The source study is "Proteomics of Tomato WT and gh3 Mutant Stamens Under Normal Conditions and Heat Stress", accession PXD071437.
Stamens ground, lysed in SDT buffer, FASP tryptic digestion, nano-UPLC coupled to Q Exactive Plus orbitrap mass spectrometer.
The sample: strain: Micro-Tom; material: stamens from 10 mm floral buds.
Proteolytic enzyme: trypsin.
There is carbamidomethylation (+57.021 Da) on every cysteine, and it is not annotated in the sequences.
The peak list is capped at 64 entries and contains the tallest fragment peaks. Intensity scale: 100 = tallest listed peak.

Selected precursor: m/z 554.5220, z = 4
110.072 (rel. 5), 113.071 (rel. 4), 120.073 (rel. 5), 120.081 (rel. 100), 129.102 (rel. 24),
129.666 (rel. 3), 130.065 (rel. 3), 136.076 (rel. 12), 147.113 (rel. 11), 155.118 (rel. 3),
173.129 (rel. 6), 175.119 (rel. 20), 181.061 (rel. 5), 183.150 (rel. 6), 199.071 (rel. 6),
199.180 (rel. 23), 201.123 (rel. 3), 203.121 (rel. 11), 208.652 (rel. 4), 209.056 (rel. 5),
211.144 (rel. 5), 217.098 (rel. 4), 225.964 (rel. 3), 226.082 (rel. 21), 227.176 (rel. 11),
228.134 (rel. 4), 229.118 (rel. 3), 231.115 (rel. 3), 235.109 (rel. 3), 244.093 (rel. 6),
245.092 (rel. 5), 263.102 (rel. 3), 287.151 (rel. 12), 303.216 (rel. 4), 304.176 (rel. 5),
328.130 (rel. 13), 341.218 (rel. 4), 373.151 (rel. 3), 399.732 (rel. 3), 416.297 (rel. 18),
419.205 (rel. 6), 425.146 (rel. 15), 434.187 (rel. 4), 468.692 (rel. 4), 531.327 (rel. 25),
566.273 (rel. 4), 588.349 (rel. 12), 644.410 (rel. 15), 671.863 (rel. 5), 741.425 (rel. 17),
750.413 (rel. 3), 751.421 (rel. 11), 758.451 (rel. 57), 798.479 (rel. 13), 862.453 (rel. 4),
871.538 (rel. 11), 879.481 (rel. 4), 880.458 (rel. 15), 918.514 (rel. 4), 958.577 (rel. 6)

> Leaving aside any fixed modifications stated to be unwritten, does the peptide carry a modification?
Yes, namely oxidation on M9 and oxidation on M10.

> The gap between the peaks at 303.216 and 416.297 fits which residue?
The match is leucine or isoleucine (L/I): gap 113.081, residue mass 113.084.

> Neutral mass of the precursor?
2214.059 Da, where the mass equals 4 times (m/z − 1.00728).

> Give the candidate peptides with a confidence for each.
ENFDFRPGM(+15.99)M(+15.99)SINLDLKR - confident, 98%

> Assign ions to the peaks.
ion	m/z
immonium F	120.08
int SI-CO	173.13
y1+	175.12
int SI	201.12
y3++	208.65
b2-H2O+	226.08
int IN	228.13
int LD	229.12
int FD-CO	235.11
b2+	244.09
int FD	263.10
y2+	303.22
int FR	304.18
int INL	341.22
b3-H2O+	373.15
y3+	416.30
int DFR	419.21
y4+	531.33
int FDFR	566.27
y5+	644.41
y6-NH3+	741.43
y6+	758.45
y7+	871.54
y8+	958.58

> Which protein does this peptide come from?
S-adenosylmethionine synthase 1 (SAM1, P43280), residues 339 to 356 (other genes whose proteins hold it: 2).

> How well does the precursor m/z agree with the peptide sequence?
We calculate m/z 554.5213, so the error is +1.2 ppm.

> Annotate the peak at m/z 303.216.
What appears at m/z 303.216 is y2+, namely the last 2 residues (KR), charge 1+.

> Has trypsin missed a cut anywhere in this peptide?
The chain stayed uncut after K17, which makes 1.